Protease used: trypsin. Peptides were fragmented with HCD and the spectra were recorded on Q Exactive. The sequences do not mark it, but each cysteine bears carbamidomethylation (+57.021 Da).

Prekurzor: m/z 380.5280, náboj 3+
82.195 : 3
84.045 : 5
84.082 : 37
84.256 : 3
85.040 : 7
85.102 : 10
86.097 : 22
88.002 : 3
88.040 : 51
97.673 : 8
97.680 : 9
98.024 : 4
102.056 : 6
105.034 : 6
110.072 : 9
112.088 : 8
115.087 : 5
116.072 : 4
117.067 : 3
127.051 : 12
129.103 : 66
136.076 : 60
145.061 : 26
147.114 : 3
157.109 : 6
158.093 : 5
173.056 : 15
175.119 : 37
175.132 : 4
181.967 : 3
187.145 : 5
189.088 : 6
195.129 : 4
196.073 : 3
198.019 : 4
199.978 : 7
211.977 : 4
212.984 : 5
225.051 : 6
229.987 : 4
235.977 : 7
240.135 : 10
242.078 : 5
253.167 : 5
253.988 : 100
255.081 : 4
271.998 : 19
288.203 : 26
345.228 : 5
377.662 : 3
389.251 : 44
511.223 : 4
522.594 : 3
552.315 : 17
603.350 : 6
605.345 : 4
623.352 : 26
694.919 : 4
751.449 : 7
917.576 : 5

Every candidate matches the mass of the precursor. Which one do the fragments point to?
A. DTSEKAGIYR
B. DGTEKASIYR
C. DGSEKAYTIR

DGSEKAYTIR, choice C. Matched b and y ions: 1 for A, 2 for B and 8 for C.

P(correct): 99%
Explained peaks:
  84.045 imm E-H2O
  84.082 imm K-NH3
  86.097 imm L/I
  88.040 a1+
  102.056 imm E
  112.088 imm R-NH3
  136.076 imm Y
  145.061 a2+
  157.109 y1-H2O+
  158.093 y1-NH3+
  173.056 b2+
  175.119 y1+
  195.129 y3++
  242.078 b3-H2O+
  288.203 y2+
  389.251 y3+
  552.315 y4+
  605.345 y5-H2O+
  623.352 y5+
  751.449 y6+